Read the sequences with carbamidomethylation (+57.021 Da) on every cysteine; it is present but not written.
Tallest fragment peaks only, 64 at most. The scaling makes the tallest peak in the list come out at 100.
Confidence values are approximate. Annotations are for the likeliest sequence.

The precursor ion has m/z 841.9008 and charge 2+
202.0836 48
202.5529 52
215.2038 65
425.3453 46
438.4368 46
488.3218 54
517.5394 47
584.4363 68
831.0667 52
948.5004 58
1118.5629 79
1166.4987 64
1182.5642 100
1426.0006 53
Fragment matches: {"y3": 488.3218, "y7": 948.5004, "y9-64": 1118.5629, "y9": 1182.5642}
What it could be: {"GLNSESM[Oxidation]TEETLK[Lactyl]R": 0.40, "other": 0.60}
Observed mass: 1681.787 Da

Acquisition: The sample under study is from Homo sapiens. Sample details: strain: HepG2; material: cells; health: hepatoblastoma; genotype: SIRT1 knockout; extract: lysine lactylation peptide enrichment (pan anti-Kla). The peptides come from proteins digested with trypsin. How were the spectra acquired? On Q Exactive HF, using HCD.